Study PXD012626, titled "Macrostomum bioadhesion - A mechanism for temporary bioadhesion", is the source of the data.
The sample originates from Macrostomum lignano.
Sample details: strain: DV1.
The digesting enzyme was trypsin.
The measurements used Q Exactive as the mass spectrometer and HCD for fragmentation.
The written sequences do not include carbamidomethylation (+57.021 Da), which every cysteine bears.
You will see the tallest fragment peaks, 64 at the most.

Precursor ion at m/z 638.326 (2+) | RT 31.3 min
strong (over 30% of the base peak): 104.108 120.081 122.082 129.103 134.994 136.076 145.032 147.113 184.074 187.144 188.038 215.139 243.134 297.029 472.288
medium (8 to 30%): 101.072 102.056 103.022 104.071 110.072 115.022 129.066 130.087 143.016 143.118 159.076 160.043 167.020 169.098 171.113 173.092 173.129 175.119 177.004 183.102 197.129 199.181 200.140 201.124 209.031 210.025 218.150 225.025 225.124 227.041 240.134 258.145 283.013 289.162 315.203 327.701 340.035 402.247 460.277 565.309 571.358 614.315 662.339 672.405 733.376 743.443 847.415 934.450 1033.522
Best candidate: ELVSNASDALEK
Match confidence: 0.99
Alternatives: none in contention
Modified residues: none
Share of listed intensity explained: 26%
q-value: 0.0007
Observed mass: 1274.637 Da
Order not fixed by the main ion series: E1-L2, S7-D8, A9-E11
What each peak is: 102.056: a1, 129.103: y1-H2O, 130.087: y1-NH3, 147.113: y1, 215.139: a2, 225.124: b2-H2O, 243.134: b2, 258.145: y2-H2O, 460.277: y4, 614.315: b6, 662.339: y6, 733.376: y7, 847.415: y8, 934.450: y9, 1033.522: y10